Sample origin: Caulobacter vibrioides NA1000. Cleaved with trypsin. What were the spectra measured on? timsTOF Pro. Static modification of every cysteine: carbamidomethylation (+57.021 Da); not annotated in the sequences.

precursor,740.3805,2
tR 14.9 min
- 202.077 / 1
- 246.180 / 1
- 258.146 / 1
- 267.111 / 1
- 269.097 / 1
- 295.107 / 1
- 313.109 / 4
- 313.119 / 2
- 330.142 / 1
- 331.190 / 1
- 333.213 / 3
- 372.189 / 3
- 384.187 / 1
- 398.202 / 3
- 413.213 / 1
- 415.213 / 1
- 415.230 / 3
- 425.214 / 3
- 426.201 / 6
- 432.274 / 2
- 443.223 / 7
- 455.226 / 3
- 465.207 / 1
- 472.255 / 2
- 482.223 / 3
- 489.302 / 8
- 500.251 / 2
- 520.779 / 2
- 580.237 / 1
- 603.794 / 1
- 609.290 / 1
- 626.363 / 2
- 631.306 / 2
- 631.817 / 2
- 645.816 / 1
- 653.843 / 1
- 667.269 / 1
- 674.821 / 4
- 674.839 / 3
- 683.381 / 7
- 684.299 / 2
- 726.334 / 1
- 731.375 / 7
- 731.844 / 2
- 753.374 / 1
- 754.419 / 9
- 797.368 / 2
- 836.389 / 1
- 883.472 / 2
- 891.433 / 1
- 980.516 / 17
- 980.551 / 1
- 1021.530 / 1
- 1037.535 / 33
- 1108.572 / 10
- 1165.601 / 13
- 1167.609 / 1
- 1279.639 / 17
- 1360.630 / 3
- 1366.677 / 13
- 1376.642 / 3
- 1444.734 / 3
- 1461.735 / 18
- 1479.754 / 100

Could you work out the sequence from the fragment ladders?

Precursor at m/z 740.3805 and 2+, hence neutral mass 1478.746 Da.

y series, read from the C-terminus, starting from water plus a proton (19.018):
y2 246.180: +227.162 = a gap, perhaps K + V
y3 333.213: +87.033 = S
y4 432.274: +99.061 = V
y5 489.302: +57.028 = G
y6 626.363: +137.061 = H
y7 683.381: +57.018 = G
y8 754.419: +71.038 = A
y9 883.472: +129.053 = E
y10 980.516: +97.044 = P
y11 1037.535: +57.019 = G
y12 1108.572: +71.037 = A
y13 1165.601: +57.029 = G
y14 1279.639: +114.038 = N
y15 1366.677: +87.038 = S
End of the y ladder to MH+: 113.08 = L/I

The b series is read from the N-terminus and starts from a proton (1.007):
b 372.189: +371.182 = a gap that this step does not resolve
b 443.223: +71.034 = A
b 500.251: +57.028 = G
b 726.334: +226.083 = a gap, perhaps E + P
b 797.368: +71.034 = A

From these steps alone: LSNGAGPEAGHGVS<gap 227.162>. Any L could be I.

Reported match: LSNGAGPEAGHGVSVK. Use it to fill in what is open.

227.162 Da is VK, whose residues add up to 227.163.
Total: 1478.748 Da calculated, 1478.746 Da from the precursor.

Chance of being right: 99%
Assigned peaks:
precursor+	1479.754
y11+	1037.535
y14+	1279.639
y10+	980.516
y13+	1165.601
y15+	1366.677
y12+	1108.572
y8+	754.419
y5+	489.302
b5+	443.223
precursor-H2O++	731.375
y7+	683.381
b5-NH3+	426.201
b5-H2O+	425.214
y3+	333.213
a5+	415.230
y15-H2O++	674.839
b4+	372.189
b6+	500.251
y14-H2O++	631.306
y4+	432.274
b9+	797.368
y6+	626.363
y14-NH3++	631.817
y9+	883.472
y2+	246.180
b8+	726.334
int. SNGA	330.142
b10-H2O+	836.389
b14-NH3++	609.290